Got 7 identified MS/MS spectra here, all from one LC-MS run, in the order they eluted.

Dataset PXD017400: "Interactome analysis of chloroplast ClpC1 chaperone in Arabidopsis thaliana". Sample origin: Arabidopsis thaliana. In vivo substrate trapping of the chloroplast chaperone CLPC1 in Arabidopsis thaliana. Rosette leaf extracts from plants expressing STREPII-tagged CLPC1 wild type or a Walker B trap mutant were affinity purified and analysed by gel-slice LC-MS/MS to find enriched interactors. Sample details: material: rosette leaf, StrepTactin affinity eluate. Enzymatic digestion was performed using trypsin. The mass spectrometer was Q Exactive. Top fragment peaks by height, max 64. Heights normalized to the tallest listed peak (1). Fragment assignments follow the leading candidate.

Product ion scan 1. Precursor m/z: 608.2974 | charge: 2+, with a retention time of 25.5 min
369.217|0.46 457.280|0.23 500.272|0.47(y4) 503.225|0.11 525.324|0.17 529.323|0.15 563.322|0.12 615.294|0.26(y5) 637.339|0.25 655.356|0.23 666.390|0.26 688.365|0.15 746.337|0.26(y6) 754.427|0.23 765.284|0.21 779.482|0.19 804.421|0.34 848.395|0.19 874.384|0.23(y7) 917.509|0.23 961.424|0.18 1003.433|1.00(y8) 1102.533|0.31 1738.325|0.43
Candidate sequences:
1. IVEQMDMPPR, 0.99
Elemental formula: C51H86N14O16S2
Matched intensity: 33%
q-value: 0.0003

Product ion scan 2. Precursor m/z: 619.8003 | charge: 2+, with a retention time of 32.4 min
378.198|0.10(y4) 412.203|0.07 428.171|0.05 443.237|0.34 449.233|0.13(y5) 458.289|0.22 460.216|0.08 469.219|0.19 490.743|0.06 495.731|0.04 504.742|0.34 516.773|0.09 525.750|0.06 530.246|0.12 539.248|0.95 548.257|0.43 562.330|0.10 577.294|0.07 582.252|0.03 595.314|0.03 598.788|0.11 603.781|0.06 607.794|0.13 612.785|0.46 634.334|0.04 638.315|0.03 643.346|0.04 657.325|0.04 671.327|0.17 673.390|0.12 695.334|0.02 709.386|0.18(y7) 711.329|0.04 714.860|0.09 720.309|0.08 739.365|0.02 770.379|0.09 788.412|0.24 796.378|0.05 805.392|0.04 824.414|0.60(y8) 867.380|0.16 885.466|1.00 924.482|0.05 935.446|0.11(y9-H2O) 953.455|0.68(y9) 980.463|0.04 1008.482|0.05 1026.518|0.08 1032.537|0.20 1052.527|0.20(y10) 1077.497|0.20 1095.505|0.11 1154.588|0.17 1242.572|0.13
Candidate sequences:
1. ADVEDFLASGSK, 0.98
Elemental formula: C53H83N13O21
Matched intensity: 21%
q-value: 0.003

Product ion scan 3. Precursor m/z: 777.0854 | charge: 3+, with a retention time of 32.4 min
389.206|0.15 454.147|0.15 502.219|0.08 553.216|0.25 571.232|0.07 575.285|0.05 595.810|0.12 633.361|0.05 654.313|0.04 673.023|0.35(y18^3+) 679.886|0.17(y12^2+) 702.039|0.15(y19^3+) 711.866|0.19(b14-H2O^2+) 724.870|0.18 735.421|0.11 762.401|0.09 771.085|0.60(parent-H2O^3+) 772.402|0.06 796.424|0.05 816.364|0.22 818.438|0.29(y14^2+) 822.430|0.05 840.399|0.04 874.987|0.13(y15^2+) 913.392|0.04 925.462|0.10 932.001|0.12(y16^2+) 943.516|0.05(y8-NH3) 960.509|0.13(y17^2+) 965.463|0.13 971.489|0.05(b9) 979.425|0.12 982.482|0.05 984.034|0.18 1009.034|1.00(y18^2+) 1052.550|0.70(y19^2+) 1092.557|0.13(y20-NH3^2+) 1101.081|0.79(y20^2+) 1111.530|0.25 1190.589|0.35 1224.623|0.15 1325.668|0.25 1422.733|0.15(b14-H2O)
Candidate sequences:
1. KPSPGNLNYPSITAVFPTNRR, 0.90
Elemental formula: C104H165N31O30
Matched intensity: 60%
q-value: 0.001
Protein match: Subtilisin-like protease SBT1.6 (SBT1.6, O49607)
Position in protein: 648-668

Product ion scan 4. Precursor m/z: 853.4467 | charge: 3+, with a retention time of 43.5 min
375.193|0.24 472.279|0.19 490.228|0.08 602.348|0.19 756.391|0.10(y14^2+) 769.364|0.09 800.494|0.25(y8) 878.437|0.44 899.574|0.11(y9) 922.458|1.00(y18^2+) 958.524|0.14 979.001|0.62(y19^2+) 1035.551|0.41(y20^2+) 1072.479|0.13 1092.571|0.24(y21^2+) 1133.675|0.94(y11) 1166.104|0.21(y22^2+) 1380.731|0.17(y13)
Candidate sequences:
1. VQFNIISGTSMSC(cam)PHVSGLAALLR, 0.90
Elemental formula: C111H184N32O33S2
Matched intensity: 73%
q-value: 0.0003

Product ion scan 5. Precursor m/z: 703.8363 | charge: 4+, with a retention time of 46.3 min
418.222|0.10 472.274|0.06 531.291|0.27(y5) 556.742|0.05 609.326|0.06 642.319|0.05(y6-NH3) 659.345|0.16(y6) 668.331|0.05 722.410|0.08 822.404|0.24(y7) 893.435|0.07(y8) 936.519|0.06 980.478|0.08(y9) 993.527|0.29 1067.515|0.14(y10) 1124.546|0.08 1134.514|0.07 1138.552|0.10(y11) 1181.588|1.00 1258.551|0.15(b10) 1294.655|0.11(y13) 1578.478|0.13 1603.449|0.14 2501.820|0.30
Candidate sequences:
1. FNKQDFESDFIFGVASSAYQIEGGR, 0.90
Elemental formula: C127H182N32O41
Matched intensity: 36%
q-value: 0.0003

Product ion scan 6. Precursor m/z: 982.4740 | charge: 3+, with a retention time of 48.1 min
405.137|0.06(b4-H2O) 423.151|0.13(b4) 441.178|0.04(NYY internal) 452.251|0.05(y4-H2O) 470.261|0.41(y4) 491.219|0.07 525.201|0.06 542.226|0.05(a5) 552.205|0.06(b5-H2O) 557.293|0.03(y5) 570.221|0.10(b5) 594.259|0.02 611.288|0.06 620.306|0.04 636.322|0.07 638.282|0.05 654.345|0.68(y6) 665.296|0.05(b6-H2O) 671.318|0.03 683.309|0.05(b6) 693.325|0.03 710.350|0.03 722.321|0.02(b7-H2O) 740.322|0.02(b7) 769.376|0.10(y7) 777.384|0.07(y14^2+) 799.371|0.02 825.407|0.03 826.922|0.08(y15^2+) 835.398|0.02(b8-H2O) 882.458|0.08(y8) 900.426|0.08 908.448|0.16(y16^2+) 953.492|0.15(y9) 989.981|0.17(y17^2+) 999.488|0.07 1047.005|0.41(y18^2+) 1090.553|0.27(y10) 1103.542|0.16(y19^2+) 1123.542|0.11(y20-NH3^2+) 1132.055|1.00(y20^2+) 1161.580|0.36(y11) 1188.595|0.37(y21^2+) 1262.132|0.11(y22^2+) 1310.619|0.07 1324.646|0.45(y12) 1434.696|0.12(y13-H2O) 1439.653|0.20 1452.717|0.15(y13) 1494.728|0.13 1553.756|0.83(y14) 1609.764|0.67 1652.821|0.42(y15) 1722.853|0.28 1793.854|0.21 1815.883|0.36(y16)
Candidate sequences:
1. GSYDFLGLNYYVTQYAHALDPSPPEK, 0.99
Elemental formula: C137H193N31O42
Matched intensity: 77%
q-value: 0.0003

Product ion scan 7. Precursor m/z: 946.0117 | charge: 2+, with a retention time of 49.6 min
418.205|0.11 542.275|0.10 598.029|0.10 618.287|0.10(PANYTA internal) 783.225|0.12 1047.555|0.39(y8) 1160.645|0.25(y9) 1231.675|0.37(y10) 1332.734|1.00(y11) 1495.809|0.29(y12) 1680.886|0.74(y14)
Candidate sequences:
1. IPANYTALTPLWFLDR, 0.90
Elemental formula: C91H135N21O23
Matched intensity: 88%
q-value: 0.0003
Protein match: Acetate/butyrate--CoA ligase AAE7, peroxisomal (AAE7, Q8VZF1)
Position in protein: 15-30